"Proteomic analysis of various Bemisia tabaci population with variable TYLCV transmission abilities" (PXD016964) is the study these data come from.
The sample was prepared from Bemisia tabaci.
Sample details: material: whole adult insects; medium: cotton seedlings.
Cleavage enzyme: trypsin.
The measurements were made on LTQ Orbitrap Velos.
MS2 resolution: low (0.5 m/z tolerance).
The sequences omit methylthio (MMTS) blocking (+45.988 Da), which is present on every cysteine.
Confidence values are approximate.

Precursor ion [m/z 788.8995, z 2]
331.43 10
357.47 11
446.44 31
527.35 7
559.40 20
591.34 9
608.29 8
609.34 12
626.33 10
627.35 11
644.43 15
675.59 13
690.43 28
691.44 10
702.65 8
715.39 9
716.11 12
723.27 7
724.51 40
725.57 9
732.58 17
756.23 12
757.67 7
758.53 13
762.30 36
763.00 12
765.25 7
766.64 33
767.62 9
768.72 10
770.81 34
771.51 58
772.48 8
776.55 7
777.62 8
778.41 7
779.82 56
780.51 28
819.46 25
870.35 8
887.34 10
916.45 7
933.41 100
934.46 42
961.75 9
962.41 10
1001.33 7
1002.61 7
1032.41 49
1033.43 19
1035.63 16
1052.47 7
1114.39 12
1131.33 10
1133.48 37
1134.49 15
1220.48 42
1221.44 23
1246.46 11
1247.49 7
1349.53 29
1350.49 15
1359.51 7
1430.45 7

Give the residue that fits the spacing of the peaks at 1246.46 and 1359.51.
Taking the difference yields 113.05, in agreement with leucine or isoleucine (L/I), residue mass 113.08.

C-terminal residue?
K (lysine).

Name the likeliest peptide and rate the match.
LNESTVNEMLDLAK
ID confidence: 0.99

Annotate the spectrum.
933.41 (y8) | 779.82 (p-H2O^2) | 1032.41 (y9) | 934.46 (y8+i) | 1220.48 (y11) | 1133.48 (y10) | 446.44 (y4) | 1349.53 (y12) | 690.43 (y6) | 819.46 (y7) | 1221.44 (y11+i) | 559.40 (y5) | 1033.43 (y9+i) | 732.58 (y13^2) | 1134.49 (y10+i) | 1350.49 (y12+i) | 644.43 (b6) | 758.53 (b7) | 675.59 (y12^2) | 1114.39 (b10-NH3) | 1246.46 (b11) | 627.35 (b6-NH3) | 691.44 (y6+i) | 331.43 (y3) | 887.34 (b8) | 626.33 (b6-H2O) | 870.35 (b8-NH3) | 1001.33 (b9-NH3) | 1247.49 (b11+i) | 916.45 (y8-NH3) | 1359.51 (b12) | 527.35 (b5-H2O)

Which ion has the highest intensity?
The signal at m/z 933.41 corresponds to y8, namely the last 8 residues (NEMLDLAK), charge 1+.

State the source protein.
26S proteasome non-ATPase regulatory subunit 14 (BEMITA_LOCUS9102, A0A9P0CDQ8), residues 241 to 254.

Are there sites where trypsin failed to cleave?
It has none.